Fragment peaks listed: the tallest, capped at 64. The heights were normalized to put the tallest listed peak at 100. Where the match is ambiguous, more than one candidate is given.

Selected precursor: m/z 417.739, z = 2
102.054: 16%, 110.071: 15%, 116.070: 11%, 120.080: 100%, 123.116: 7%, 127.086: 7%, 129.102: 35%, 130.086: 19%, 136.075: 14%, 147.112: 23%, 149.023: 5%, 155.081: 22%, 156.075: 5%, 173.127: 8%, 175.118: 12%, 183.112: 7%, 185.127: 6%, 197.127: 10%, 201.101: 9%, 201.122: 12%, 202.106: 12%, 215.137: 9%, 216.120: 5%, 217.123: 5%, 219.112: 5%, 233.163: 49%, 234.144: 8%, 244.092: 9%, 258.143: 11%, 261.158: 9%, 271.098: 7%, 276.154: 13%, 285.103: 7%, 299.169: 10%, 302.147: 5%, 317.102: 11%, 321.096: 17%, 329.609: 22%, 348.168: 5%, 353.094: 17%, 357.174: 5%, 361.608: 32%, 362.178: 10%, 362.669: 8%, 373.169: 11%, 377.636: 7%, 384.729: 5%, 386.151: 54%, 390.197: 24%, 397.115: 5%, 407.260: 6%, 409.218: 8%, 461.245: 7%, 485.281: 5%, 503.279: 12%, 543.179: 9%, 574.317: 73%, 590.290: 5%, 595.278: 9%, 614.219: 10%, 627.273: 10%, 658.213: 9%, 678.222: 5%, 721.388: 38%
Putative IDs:
1) LFALNEK, 0.99
Elemental formula: C39H63N9O11
Explained intensity: 50%
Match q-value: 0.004
Neutral mass: 833.463 Da
Stretches of unproven order: none
Marked peaks: immonium F = 120.080; y(5) = 574.317; a(2) = 233.163; y(6) = 721.388; y(1)-H2O = 129.102; y(3) = 390.197; y(1) = 147.112; y(1)-NH3 = 130.086; immonium E = 102.054; y(2) = 276.154; y(4) = 503.279; y(3)-NH3 = 373.169; y(2)-H2O = 258.143; internal ALN = 299.169; b(2) = 261.158; internal NE = 244.092; internal AL = 185.127; internal LNE = 357.174; internal FA = 219.112

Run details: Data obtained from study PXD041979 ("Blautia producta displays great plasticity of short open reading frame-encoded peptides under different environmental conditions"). Sample: Blautia producta ATCC 27340 = DSM 2950. The sample: strain: DSM 2950; genome: CP039126; material: cells; time: exponential phase; medium: YCFA; extract: low-molecular-weight fraction, basic depletion (ACN/TEAB). Protease used: trypsin. Dissociation method: HCD.